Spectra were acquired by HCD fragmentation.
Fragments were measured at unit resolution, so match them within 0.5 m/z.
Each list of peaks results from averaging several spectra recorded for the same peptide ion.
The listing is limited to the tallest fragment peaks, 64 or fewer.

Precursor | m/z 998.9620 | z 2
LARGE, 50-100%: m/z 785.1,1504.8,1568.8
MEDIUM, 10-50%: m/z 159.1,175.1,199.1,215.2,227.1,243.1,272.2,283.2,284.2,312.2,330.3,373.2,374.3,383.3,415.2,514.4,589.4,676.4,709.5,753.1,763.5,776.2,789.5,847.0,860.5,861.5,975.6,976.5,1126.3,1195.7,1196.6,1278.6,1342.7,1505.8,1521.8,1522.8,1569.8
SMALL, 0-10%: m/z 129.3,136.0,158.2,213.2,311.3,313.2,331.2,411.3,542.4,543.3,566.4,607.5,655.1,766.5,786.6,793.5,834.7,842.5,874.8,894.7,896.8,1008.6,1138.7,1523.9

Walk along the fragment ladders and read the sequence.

Precursor (2+) at m/z 998.9620: neutral mass 1995.909 Da.

In the y series, reading runs from the C-terminus and begins at water plus a proton (19.018):
y1 175.1: +156.1 = R
y2 272.2: +97.1 = P
y3 373.2: +101.0 = T
y5 589.4: +216.2 = a mass that would fit C + L/I, or D + T, or E + S
y6 676.4: +87.0 = S
y7 789.5: +113.1 = L/I
y8 860.5: +71.0 = A
y9 975.6: +115.1 = D
y10 1138.7: +163.1 = Y
y11 1195.7: +57.0 = G
y12 1342.7: +147.0 = tentatively F, or M(+15.99)
y14 1568.8: +226.1 = a mass that would fit E + P, or L/I + L/I
Subtract the last y ion from the whole peptide (MH+): 428.1 = a stretch that the mass alone does not identify

Beginning at a proton (1.007), read the b ions from the N-terminus:
b2 243.1: +242.1 = a mass that would fit E + L/I, or K/Q + N
b3 330.3: +87.2 = S

The complement of y 1568.8 lies 98.8 from b 330.3: V

Partial sequence: [242.1]SV[226.1][147.0]GYDALS[216.2]TPR. Any L could be I.

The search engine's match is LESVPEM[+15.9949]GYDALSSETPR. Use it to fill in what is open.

Gap 242.1 -> LE (242.127)
Gap 226.1 -> PE (226.095)
Gap 147.0 -> M[+15.9949] (147.035)
Gap 216.2 -> SE (216.075)
Whole peptide: calculated 1995.910 Da, measured 1995.909.

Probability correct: 0.99
Fragment ions: {"y14^2": 785.1, "y14": 1568.8, "b3-H2O": 312.2, "b3": 330.3, "y14 M+1": 1569.8, "y8": 860.5, "y6": 676.4, "b2": 243.1, "y11": 1195.7, "y9": 975.6, "y12": 1342.7, "y7": 789.5, "a2": 215.2, "y14-H2O^2": 776.2, "y11 M+1": 1196.6, "y3": 373.2, "y5": 589.4, "y2": 272.2, "y8 M+1": 861.5, "y1": 175.1, "y9 M+1": 976.5, "y15^2": 834.7, "y10": 1138.7, "b4-H2O": 411.3, "y8-H2O": 842.5, "y1-NH3": 158.2}